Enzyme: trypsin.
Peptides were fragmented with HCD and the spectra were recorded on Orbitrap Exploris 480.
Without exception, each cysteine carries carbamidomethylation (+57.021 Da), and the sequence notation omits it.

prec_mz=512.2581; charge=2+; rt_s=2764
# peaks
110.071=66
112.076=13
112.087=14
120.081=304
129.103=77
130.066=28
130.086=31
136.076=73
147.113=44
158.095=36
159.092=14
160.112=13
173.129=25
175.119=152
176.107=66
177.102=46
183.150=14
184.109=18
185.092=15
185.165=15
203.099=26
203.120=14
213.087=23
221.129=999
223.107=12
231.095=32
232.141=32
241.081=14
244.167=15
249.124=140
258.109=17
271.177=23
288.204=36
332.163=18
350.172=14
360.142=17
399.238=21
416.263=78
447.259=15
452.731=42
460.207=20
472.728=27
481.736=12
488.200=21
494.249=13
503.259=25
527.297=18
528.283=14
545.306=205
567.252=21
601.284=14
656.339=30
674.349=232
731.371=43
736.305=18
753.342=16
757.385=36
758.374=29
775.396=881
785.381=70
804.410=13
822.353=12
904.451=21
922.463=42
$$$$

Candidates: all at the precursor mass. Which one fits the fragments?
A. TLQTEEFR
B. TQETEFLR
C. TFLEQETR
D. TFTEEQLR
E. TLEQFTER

D
b and y ions with a match: 2 for A, 5 for B, 4 for C, 9 for D and 2 for E.

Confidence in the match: 0.99
Fragment assignments: 112.087 imm R-NH3; 120.081 imm F; 158.095 y1-NH3; 175.119 y1; 221.129 a2; 249.124 b2; 258.109 internal-EQ; 271.177 y2-NH3; 288.204 y2; 332.163 b3-H2O; 350.172 b3; 360.142 internal-TEE; 399.238 y3-NH3; 416.263 y3; 452.731 y7-H2O²⁺; 488.200 internal-TEEQ; 503.259 precursor-H2O²⁺; 527.297 y4-H2O; 528.283 y4-NH3; 545.306 y4; 656.339 y5-H2O; 674.349 y5; 757.385 y6-H2O; 758.374 y6-NH3; 775.396 y6; 904.451 y7-H2O; 922.463 y7